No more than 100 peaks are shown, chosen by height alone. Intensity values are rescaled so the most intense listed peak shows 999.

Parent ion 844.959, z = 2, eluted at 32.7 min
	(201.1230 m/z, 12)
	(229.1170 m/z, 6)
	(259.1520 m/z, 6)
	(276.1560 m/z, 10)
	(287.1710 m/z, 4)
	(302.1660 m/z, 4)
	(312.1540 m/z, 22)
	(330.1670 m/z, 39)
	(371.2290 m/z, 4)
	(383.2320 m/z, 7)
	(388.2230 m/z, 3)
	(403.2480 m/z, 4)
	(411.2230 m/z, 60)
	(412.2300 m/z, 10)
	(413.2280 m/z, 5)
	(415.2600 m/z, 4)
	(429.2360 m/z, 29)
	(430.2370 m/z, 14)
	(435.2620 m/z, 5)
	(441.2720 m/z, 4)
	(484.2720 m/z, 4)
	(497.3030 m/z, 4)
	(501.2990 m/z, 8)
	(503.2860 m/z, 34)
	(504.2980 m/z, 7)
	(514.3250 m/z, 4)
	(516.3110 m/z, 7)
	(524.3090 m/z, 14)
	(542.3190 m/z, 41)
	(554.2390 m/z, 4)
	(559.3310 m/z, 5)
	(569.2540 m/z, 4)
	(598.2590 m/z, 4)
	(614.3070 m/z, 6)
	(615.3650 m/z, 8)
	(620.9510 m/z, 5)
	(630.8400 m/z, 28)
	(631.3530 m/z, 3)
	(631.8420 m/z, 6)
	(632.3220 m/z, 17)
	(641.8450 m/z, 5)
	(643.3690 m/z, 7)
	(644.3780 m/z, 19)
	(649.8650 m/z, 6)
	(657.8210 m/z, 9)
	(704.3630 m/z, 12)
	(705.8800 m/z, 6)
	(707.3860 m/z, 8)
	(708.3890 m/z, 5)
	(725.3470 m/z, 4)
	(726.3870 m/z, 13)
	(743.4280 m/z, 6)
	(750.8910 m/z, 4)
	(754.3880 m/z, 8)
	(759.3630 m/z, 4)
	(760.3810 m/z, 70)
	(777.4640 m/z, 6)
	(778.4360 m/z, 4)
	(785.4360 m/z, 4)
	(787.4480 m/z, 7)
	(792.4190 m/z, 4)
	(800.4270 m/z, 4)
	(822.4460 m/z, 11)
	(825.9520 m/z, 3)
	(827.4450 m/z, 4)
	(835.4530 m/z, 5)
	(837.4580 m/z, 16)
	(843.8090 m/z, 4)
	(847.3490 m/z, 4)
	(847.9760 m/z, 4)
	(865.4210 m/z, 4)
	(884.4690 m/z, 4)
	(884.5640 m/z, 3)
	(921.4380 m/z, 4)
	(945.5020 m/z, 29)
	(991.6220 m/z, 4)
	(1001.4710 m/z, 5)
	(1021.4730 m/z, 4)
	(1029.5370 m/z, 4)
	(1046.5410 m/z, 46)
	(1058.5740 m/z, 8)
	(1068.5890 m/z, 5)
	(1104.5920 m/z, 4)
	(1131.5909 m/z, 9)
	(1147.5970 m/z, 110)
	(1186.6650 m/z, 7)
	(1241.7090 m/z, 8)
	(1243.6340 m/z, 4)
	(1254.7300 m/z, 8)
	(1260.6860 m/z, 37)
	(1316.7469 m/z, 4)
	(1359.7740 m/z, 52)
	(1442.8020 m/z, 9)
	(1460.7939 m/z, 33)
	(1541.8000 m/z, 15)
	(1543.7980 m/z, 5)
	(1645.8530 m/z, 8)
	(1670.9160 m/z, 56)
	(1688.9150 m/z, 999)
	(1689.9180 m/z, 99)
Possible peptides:
1. DLTVLTTK(cam)GAENLEK (likely)
Annotation: 1688.92 = p, 1147.60 = y10, 1689.92 = p isotope, 760.38 = y7, 411.22 = b4-H2O, 1359.77 = y12, 1046.54 = y9, 542.32 = b5, 330.17 = b3, 1260.69 = y11, 503.29 = y4, 1460.79 = y13, 945.50 = y8, 429.24 = b4, 630.84 = y11 2+, 312.15 = b3-H2O, 632.32 = y5, 430.24 = b4 isotope, 524.31 = b5-H2O, 201.12 = a2, 412.23 = b4-H2O isotope, 276.16 = y2, 1442.80 = y13-H2O, 707.39 = b13 2+, 787.45 = y14 2+, 643.37 = b6, 229.12 = b2, 614.31 = y5-H2O, 641.85 = b12-H2O 2+, 302.17 = a3, 778.44 = y14-H2O 2+, 1243.63 = y11-NH3, 371.23 = y3-H2O, 514.33 = a5, 1029.54 = y9-NH3, 388.22 = internal-TTK(cam)

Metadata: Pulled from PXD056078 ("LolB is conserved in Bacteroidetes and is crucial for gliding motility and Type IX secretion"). Taxonomy: Flavobacterium johnsoniae. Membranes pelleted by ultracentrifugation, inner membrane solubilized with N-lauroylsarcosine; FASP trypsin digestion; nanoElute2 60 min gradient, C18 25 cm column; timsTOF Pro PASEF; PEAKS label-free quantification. For digestion, trypsin was used. Instrument of acquisition: timsTOF Pro.